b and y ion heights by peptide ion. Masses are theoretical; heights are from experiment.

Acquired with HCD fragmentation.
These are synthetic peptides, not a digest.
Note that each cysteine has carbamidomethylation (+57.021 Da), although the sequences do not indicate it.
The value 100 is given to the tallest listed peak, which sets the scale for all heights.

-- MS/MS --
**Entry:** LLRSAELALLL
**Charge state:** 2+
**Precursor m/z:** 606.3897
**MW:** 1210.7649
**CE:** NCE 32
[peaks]
132.102(8) "y1"
227.175(4) "b2"
245.186(22) "y2"
383.277(1) "b3"
392.240(6) "b7(2+)"
427.758(15) "b8(2+)"
470.309(2) "b4"
484.300(2) "b9(2+)"
670.388(9) "b6"
783.472(14) "b7"
854.509(80) "b8"
967.594(100) "b9"
1080.678(8) "b10"

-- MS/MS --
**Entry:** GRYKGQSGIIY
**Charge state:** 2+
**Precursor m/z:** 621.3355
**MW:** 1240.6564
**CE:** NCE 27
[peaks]
182.081(9) "y1"
214.130(4) "b2"
295.165(28) "y2"
345.688(2) "b6(2+)"
377.193(2) "b3"
389.204(4) "b7(2+)"
417.714(11) "b8(2+)"
474.257(100) "b9(2+)"
505.288(7) "b4"
530.799(68) "b10(2+)"
562.310(2) "b5"
690.368(11) "b6"
777.400(4) "b7"
834.422(7) "b8"
947.506(33) "b9"
1060.590(4) "b10"

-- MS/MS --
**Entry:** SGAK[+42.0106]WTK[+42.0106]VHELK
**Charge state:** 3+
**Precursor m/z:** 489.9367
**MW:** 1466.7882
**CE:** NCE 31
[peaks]
145.061(79) "b2"
147.113(29) "y1"
216.098(21) "b3"
260.197(40) "y2"
263.653(4) "y4(2+)"
386.203(23) "b4"
389.239(16) "y3"
398.240(10) "y6(2+)"
448.764(43) "y7(2+)"
526.298(60) "y4"
541.803(100) "y8(2+)"
572.283(12) "b5"
625.367(46) "y5"
626.856(91) "y9(2+)"
662.375(19) "y10(2+)"
690.885(20) "y11(2+)"
795.472(52) "y6"
896.520(78) "y7"
1082.599(42) "y8"

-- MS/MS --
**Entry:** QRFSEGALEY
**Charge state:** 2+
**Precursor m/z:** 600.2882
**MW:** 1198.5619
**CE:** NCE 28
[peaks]
182.081(39) "y1"
285.167(3) "b2"
311.124(12) "y2"
353.169(2) "b6(2+)"
388.688(20) "b7(2+)"
424.208(4) "y3"
432.235(1) "b3"
445.230(12) "b8(2+)"
509.751(9) "b9(2+)"
519.267(3) "b4"
648.310(9) "b5"
705.331(10) "b6"
776.369(99) "b7"
889.453(100) "b8"
1018.495(58) "b9"

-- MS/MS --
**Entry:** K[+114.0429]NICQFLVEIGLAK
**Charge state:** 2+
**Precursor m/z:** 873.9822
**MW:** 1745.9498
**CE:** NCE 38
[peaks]
147.113(39) "y1"
218.150(80) "y2"
331.234(21) "y3"
357.188(43) "b2"
388.255(100) "y4"
470.272(64) "b3"
501.340(82) "y5"
630.382(70) "y6"
729.451(45) "y7"
758.361(14) "b5"
842.535(43) "y8"
905.430(22) "b6"
989.603(40) "y9"
1018.514(23) "b7"
1246.625(13) "b9"
1277.692(43) "y11"
1390.776(20) "y12"
1504.819(12) "y13"

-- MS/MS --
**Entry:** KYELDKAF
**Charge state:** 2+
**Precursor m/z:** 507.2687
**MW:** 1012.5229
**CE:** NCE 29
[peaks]
166.086(100) "y1"
237.123(76) "y2"
292.166(22) "b2"
365.218(35) "y3"
421.208(24) "b3"
424.729(89) "b7(2+)"
480.245(19) "y4"
593.329(16) "y5"
649.319(68) "b5"
722.372(76) "y6"
777.414(84) "b6"
848.451(41) "b7"
885.435(92) "y7"

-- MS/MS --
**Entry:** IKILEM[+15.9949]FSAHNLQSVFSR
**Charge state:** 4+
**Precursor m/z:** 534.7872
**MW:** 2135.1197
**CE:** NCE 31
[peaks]
175.119(12) "y1"
242.186(15) "b2"
254.648(3) "y4(2+)"
262.151(16) "y2"
355.270(7) "b3"
372.720(5) "b6(2+)"
409.219(100) "y3"
434.229(3) "b11(3+)"
468.354(4) "b4"
508.288(20) "y4"
544.286(9) "y9(2+)"
579.804(8) "y10(2+)"
593.818(5) "b10(2+)"
595.320(67) "y5"
597.397(5) "b5"
623.320(14) "y11(2+)"
650.840(33) "b11(2+)"
675.019(6) "y17(3+)"
696.855(16) "y12(2+)"
707.382(23) "b12(2+)"
723.378(12) "y6"
744.432(7) "b6"
770.372(2) "y13(2+)"
771.411(9) "b13(2+)"
814.927(5) "b14(2+)"
834.894(5) "y14(2+)"
836.462(5) "y7"
950.505(9) "y8"

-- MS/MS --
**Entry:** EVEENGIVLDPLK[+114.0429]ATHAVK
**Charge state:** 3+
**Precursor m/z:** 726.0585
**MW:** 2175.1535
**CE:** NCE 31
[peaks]
147.113(22) "y1"
229.118(29) "b2"
246.181(13) "y2"
317.218(9) "y3"
358.161(12) "b3"
434.754(6) "y7(2+)"
454.277(6) "y4"
539.822(100) "y9(2+)"
555.325(7) "y5"
597.336(41) "y10(2+)"
626.362(26) "y6"
653.878(36) "y11(2+)"
703.412(69) "y12(2+)"
759.954(7) "y13(2+)"
788.464(32) "y14(2+)"
845.486(27) "y15(2+)"
868.500(21) "y7"
910.007(18) "y16(2+)"
965.997(12) "b17(2+)"
974.529(20) "y17(2+)"
1015.531(7) "b18(2+)"
1078.637(65) "y9"
1193.664(30) "y10"
1306.748(19) "y11"
1405.816(11) "y12"